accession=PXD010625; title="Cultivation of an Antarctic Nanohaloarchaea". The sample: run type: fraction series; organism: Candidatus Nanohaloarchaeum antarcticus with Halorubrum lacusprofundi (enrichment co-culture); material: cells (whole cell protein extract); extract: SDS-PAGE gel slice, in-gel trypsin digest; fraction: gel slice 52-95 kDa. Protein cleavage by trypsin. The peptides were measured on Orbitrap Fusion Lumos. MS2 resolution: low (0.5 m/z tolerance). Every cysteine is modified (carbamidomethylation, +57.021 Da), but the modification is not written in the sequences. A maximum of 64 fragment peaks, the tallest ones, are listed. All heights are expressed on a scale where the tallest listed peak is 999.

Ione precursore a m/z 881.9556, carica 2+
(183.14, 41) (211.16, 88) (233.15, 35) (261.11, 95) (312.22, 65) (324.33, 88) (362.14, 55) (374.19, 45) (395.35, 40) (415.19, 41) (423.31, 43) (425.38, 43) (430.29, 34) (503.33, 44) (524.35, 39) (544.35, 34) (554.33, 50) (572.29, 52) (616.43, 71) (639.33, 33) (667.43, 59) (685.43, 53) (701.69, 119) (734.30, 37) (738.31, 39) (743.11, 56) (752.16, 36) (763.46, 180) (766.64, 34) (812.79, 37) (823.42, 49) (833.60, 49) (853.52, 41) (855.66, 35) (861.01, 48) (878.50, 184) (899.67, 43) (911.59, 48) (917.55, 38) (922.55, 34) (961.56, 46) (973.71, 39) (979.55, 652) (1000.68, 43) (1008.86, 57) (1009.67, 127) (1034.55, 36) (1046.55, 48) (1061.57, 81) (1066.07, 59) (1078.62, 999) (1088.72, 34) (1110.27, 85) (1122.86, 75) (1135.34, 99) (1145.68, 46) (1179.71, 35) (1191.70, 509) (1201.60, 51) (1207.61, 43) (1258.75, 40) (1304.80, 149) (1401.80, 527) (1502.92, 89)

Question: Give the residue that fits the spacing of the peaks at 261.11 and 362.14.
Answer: The step is 101.03; threonine (T) has residue mass 101.05 and matches it.

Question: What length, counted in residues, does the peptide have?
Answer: Residues: 15.

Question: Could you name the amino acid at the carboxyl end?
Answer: The residue is arginine (R).

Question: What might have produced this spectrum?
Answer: METPLIVTDFLEQAR
Probability: 0.99

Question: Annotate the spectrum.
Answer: 1078.62 (y9), 979.55 (y8), 1401.80 (y12), 1191.70 (y10), 878.50 (y7), 763.46 (y6), 1304.80 (y11), 701.69 (y12(2+)), 261.11 (b2), 1502.92 (y13), 1061.57 (y9-17), 616.43 (y5), 667.43 (b6-18), 362.14 (b3), 685.43 (b6), 572.29 (b5), 554.33 (b5-18), 961.56 (y8-18), 374.19 (y3), 503.33 (y4), 1000.68 (b9), 752.16 (y13(2+)), 233.15 (a2), 544.35 (a5)

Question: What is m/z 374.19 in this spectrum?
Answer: Peak at m/z 374.19, assigned y3: the last 3 residues (QAR), charge 1+.

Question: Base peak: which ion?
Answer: What appears at m/z 1078.62 is y9, namely the last 9 residues (VTDFLEQAR), charge 1+.

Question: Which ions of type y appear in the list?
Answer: y3, y4, y5, y6, y7, y8, y9, y10, y11, y12 and y13.